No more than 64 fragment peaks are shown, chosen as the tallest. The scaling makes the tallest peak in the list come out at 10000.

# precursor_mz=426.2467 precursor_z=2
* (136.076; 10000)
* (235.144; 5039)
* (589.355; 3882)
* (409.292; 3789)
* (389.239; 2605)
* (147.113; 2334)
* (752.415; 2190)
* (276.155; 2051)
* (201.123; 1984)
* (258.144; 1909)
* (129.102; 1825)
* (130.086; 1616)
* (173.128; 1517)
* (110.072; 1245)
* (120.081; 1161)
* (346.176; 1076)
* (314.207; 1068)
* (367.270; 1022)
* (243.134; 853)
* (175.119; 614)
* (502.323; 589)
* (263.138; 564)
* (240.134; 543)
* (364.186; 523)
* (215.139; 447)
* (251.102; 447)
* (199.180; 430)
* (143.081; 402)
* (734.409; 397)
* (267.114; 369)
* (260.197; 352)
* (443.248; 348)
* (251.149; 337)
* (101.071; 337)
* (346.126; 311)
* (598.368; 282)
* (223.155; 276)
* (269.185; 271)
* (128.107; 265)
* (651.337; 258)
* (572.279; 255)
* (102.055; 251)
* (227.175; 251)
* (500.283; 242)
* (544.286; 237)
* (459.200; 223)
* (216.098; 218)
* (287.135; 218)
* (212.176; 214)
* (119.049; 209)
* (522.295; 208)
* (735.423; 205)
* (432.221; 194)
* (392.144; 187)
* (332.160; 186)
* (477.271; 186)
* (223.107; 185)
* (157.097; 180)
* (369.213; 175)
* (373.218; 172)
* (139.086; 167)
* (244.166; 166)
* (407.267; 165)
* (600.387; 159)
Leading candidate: VYSILEK
Probability correct: 99%
PTMs: none; Explained intensity: 74%; Bond coverage: 6 of 6; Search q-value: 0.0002; From protein: QKR58E-1 (qkr58E-1, O44435)
Fragment ions:
Imm-Y	136.076
a2	235.144
y5	589.355
y3	389.239
y1	147.113
y6	752.415
y2	276.155
internal SI	201.123
y2-18	258.144
y1-18	129.102
y1-17	130.086
internal SI-28	173.128
internal YSI-18	346.176
internal SIL	314.207
internal LE	243.134
y4	502.323
b2	263.138
internal YSI	364.186
internal LE-28	215.139
internal YS	251.102
internal IL-28	199.180
y6-18	734.409
internal SILE	443.248
Imm-E	102.055
internal IL	227.175
b3-18	332.160
internal YSIL	477.271
internal YS-28	223.107

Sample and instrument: Organism: Drosophila melanogaster. Protease used: trypsin. Fragmentation was carried out by HCD, with Q Exactive as the instrument.